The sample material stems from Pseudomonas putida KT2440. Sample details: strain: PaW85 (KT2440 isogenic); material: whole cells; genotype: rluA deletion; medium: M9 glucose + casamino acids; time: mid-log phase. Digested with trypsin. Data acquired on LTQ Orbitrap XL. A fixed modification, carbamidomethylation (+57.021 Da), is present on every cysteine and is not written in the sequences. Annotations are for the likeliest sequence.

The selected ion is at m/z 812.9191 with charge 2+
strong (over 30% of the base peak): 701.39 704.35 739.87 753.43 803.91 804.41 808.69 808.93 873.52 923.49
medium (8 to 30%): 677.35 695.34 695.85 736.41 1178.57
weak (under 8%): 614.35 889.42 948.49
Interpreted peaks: [(677.35, "y6"), (695.34, "b12-H2O^2"), (695.85, "b12-NH3^2"), (704.35, "b12^2"), (736.41, "b6"), (739.87, "b13^2"), (803.91, "precursor-H2O^2"), (804.41, "precursor-NH3^2"), (889.42, "y8"), (948.49, "b8"), (1178.57, "b10")]
Peptide: LIREHSPDTETQAK
Probability: 90%
Calculated monoisotopic mass: 1623.8216 Da
Precursor mass error: +1.2 ppm
Backbone bonds with an ion: 5 of 13
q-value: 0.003
Protein match: Uncharacterized protein (PP_3703, Q88GL8)
Location: 205-218
Organism: Pseudomonas putida
Neutral mass: 1623.824 Da
Order not shown by the fragments: L1-S6, P7-D8, T9-E10, T11-Q12